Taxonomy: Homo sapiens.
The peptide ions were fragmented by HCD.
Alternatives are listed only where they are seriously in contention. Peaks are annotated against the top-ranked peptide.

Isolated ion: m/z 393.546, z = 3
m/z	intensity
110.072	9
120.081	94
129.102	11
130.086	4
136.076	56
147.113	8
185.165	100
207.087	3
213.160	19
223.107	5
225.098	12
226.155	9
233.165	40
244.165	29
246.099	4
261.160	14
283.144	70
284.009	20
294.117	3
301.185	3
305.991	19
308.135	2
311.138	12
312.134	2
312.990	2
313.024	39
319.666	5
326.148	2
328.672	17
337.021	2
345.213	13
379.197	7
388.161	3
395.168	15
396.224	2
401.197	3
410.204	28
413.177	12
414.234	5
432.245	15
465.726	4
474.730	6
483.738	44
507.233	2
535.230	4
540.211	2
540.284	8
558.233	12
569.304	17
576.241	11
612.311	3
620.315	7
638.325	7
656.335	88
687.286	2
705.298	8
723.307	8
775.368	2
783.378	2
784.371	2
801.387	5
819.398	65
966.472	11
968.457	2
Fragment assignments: y1 147.113; y2 244.165; y3 345.213; y4 432.245; y5 569.304; y6 656.335; y6(2+) 328.672; y7 819.398; y7(2+) 410.204; y8 966.472; y8(2+) 483.738; y9(2+) 540.284; b2 213.160; y1-H2O 129.102; y1-NH3 130.086; y2-H2O 226.155; y4-H2O 414.234; y6-H2O 638.325; y6-H2O(2+) 319.666; y7-H2O 801.387; y7-H2O(2+) 401.197; y8-H2O(2+) 474.730; a2 185.165; internal SH-H2O 207.087; internal SH 225.098; internal LF-CO 233.165; internal LF 261.160; internal FY-CO 283.144; internal HST-H2O 308.135; internal FY 311.138; internal HST 326.148; internal YSH 388.161; internal SHST 413.177; internal FYSH 535.230; imm H 110.072; imm F 120.081; imm Y 136.076
Match: VLFYSHSTPK 99%
PTMs: none; Molecular formula: C56H83N13O15; Explained intensity: 82%; Cleavages seen: 9 of 9; Observed mass: 1177.616 Da; Order taken from the database: none